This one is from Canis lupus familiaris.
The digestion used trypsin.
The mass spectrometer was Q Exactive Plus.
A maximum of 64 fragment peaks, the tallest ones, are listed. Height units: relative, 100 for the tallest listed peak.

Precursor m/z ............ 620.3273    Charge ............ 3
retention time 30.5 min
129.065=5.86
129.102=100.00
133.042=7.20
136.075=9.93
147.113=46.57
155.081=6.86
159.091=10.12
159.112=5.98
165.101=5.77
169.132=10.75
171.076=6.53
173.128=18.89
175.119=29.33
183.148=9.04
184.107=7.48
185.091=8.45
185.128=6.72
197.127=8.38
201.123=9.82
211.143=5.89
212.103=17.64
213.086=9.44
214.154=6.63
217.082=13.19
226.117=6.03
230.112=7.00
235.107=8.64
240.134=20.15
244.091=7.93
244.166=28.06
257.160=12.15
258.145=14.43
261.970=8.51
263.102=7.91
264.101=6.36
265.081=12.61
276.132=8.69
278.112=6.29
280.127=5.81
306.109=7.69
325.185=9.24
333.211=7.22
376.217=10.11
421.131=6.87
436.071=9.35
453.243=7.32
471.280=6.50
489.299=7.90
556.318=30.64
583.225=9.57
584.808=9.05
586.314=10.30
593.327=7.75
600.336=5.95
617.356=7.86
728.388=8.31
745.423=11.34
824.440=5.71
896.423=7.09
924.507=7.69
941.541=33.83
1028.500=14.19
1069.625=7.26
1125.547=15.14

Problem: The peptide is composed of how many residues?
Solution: Residue count: 16.

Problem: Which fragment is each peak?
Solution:
  129.102 y1-H2O
  147.113 y1
  184.107 a2
  212.103 b2
  257.160 y2-H2O
  258.145 y2-NH3
  325.185 internal-PVQ
  376.217 y3
  453.243 internal-PVQQ
  471.280 y8²⁺
  489.299 y4
  600.336 y5-NH3
  617.356 y5
  728.388 y6-NH3
  745.423 y6
  824.440 y14²⁺
  924.507 y8-NH3
  941.541 y8
  1069.625 y9

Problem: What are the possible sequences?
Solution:
1. NPSTDFQKPVQQLTQK, confident

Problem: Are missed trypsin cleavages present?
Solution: It has none.

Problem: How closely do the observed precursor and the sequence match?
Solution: Calculated m/z: 620.3268; error: +0.9 ppm.

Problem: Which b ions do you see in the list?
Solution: b2.